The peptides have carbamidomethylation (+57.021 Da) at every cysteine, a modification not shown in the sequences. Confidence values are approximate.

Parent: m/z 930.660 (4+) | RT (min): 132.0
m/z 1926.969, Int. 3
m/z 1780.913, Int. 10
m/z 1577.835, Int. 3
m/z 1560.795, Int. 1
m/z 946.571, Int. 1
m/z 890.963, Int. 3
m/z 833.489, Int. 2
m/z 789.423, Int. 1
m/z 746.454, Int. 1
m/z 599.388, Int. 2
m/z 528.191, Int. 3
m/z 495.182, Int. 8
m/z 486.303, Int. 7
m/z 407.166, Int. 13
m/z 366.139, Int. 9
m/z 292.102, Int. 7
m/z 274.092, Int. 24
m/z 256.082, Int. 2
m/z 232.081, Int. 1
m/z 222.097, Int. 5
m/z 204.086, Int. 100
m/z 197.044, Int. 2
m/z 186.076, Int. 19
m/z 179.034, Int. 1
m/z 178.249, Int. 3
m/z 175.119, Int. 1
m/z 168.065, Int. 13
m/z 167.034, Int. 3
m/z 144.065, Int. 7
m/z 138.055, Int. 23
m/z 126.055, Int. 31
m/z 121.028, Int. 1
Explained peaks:
| m/z | ion |
|---|---|
| 175.119 | y1 +R |
| 486.303 | y4 +PTL |
| 599.388 | y5 +L |
| 746.454 | y6 +F |
| 833.489 | y7 +S |
| 946.571 | y8 +L |
| 138.055 | HexNAc fragment oxonium |
| 144.065 | HexNAc fragment oxonium |
| 168.065 | HexNAc-2H2O oxonium |
| 186.076 | HexNAc-H2O oxonium |
| 204.086 | HexNAc oxonium |
| 274.092 | NeuAc-H2O oxonium |
| 292.102 | NeuAc oxonium |
| 366.139 | HexHexNAc oxonium |
| 528.191 | Hex2HexNAc oxonium |
| 789.423 | Y0^2+ |
| 890.963 | Y1^2+ |
| 1577.835 | Y0 |
| 1780.913 | Y1 |
| 1926.969 | Y1+Fuc |
Hits:
1. MIEN(+2141.79)GSLSFLPTLR [probable]
Mods: an N-glycan of composition HexNAc6Hex3Fuc1NeuAc1 on N4 | Molecular formula: C153H251N25O78S | Share of listed intensity explained: 77% | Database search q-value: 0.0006 | Protein's organism: Homo sapiens | Precursor neutral mass: 3718.611 Da

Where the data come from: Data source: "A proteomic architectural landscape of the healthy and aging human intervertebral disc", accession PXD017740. The sample under study is from Homo sapiens. Conditions of this sample: material: intervertebral disc; extract: 4M guanidine hydrochloride extract, tryptic peptides; fraction: high pH reversed-phase fraction 2. Digestion enzyme: trypsin. The spectra come from Orbitrap Fusion Lumos, and fragmentation was by HCD.